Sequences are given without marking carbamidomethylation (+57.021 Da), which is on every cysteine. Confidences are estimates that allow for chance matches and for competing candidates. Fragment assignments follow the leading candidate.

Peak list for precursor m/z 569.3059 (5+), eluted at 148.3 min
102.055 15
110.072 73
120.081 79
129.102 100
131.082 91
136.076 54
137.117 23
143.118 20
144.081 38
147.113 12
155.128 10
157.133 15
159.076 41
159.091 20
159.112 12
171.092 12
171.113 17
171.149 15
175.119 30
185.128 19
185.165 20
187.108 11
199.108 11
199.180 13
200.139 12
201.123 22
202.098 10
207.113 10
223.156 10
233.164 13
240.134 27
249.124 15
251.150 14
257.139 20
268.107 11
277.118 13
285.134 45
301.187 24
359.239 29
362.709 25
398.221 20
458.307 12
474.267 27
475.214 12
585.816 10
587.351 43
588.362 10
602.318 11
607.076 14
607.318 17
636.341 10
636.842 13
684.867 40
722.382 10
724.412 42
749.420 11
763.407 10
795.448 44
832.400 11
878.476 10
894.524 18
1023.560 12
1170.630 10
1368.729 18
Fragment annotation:
- y1 +R, 175.119
- y3 +LA, 359.239
- y4 +D, 474.267
- y5 +L, 587.351
- y6 +H, 724.412
- y6(2+), 362.709
- y7 +A, 795.448
- y8 +V, 894.524
- y9 +E, 1023.560
- y10 +F, 1170.630
- y10(2+), 585.816
- y11(2+) +T, 636.341
- y12 +P, 1368.729
- y12(2+), 684.867
- b2 +SA, 159.076
- b7, 832.400
- b16(3+), 607.318
- a2, 131.082
- internal AV-28, 143.118
- internal AI-28, 157.133
- internal AV, 171.113
- internal AI, 185.128
- internal PT, 199.108
- internal HL-28, 223.156
- internal TF, 249.124
- internal HL, 251.150
- internal FH-28, 257.139
- internal FE, 277.118
- internal FH, 285.134
- internal IFH, 398.221
- E immonium, 102.055
- H immonium, 110.072
- F immonium, 120.081
- y11(2+) 13C, 636.842
Best candidate: SAIFHFESAVEKKPTFEVAHLDLAR
Chance of being right: 99%
Mods: none
Formula: C131H200N34O37
Calculated monoisotopic mass: 2841.4814 Da
Error: +4.1 ppm
Cleavages seen: 13 of 24
Protein's organism: Homo sapiens
Order taken from the database: S1-A2, I3-E7, S8-K13, L23-A24

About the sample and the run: In terms of species, the sample is from Homo sapiens. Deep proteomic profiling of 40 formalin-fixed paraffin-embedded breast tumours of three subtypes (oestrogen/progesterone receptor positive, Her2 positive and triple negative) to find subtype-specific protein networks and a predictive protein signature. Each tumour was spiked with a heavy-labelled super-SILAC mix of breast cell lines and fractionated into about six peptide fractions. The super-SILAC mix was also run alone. Sample details: material: breast tumour tissue (FFPE) spiked with super-SILAC mix. Peptides were generated by digestion with trypsin. Fragmentation by HCD.